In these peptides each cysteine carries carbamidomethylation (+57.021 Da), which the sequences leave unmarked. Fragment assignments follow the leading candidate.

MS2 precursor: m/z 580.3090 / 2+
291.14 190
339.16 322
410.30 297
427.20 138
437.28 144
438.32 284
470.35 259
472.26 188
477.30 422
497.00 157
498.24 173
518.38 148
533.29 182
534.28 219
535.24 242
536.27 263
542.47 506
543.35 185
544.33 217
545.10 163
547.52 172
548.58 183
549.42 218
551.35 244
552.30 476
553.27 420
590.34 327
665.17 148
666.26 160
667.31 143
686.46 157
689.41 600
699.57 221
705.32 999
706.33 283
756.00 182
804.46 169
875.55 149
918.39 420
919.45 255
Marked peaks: 291.14 y3 +SGK | 477.30 y4 +W | 590.34 y5 +L | 705.32 y6 +D | 804.46 y7 +V | 918.39 y8 +N | 339.16 b3-NH3 | 437.28 b4-H2O | 552.30 b5-H2O | 666.26 b6-NH3 | 427.20 a4 | 706.33 y6 iso1 | 919.45 y8 iso1
Sequence: QLNVDLWSGK
How sure: 99%
Could also be: none found
Mods: none
Calculated mass: 1158.6033 Da
Error: +0.1 ppm
Explained intensity: 41%
Bond coverage: 6 of 9
From protein: Chorein N-terminal domain-containing protein (TCDM_08064, V5BHK6)
Residues: 25-34
Taxon: Trypanosoma cruzi

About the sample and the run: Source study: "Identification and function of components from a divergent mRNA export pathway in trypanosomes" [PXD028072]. organism=Trypanosoma cruzi Dm28c. Sample conditions: strain: Dm28c; treatment: pull-down bait TcSub2. Digestion enzyme: trypsin. MS used: LTQ Orbitrap XL ETD. Expect fragment mass errors of up to 0.5 m/z.